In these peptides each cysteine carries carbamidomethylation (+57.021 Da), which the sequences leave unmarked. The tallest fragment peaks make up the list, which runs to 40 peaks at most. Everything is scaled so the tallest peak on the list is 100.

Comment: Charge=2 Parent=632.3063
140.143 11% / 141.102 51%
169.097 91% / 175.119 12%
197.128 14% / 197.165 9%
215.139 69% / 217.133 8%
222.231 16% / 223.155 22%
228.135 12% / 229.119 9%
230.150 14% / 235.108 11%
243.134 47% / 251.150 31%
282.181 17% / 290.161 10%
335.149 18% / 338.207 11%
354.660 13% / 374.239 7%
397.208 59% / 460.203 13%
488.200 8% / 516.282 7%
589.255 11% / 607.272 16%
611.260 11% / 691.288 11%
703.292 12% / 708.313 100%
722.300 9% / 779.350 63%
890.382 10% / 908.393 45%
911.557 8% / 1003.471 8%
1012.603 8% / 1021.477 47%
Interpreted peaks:
- y1, 175.12
- y2, 335.15
- y4, 611.26
- y5, 708.31
- y5++, 354.66
- y6, 779.35
- y7, 908.39
- y8, 1021.48
- b2, 243.13
- y5-NH3, 691.29
- y7-H2O, 890.38
- y8-H2O, 1003.47
- b3-H2O, 338.21
- a2, 215.14
- internal-AP-CO, 141.10
- internal-AP, 169.10
Proposed peptide: EILEAPFECR
Chance of being right: 0.99
Runners-up: none
PTMs: only the fixed ones | Precursor error: +1.2 ppm | Cleavages seen: 7 of 9 | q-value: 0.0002 | Order not fixed by the main ion series: E1-I2, F7-E8

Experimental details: Source species: Cajanus cajan. Sample details: material: leaf. The digestion used trypsin. The experiment used Q Exactive HF as its mass spectrometer.